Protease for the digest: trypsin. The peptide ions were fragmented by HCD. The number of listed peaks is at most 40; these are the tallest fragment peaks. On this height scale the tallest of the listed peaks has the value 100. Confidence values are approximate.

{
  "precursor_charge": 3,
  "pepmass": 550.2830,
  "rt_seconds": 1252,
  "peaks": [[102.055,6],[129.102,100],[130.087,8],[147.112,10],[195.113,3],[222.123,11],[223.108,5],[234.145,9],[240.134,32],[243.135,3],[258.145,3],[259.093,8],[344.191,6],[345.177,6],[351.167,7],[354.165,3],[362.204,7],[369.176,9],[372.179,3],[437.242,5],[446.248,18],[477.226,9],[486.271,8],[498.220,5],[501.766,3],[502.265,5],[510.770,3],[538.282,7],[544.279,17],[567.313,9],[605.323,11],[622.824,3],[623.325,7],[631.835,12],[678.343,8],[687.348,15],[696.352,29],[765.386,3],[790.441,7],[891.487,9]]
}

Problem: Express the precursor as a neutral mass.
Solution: The value is 1647.827 Da, the product of (m/z − 1.00728) and 3.

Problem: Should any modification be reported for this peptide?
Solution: Negative.

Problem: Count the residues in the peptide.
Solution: Peptide length = 14 residues.

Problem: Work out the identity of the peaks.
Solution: y1-18 (129.10), b2-18 (240.13), y12^2+ (696.35), y8^2+ (446.25), prec-18^3+ (544.28), y12-18^2+ (687.35), y11^2+ (631.84), y5 (605.32), y1 (147.11), y10^2+ (567.31), y8 (891.49), b3-18 (369.18), y4 (477.23), y2 (234.15), y1-17 (130.09), int. EE (259.09), y3 (362.20), y11-17^2+ (623.33), y7 (790.44), a1 (102.06), y3-18 (344.19), y3-17 (345.18), b4-18 (498.22), y8-18^2+ (437.24), int. EL (243.14), y9-18^2+ (501.77), y9^2+ (510.77), y11-18^2+ (622.82), b2 (258.15)

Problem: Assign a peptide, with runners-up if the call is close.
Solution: EKEELETGKKDQSK
Assignment confidence: secure

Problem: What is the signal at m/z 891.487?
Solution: The peak at m/z 891.487 belongs to y8, i.e. the last 8 residues (TGKKDQSK), charge 1+.

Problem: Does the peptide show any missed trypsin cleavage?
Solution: 3 missed: after K2, K9 and K10.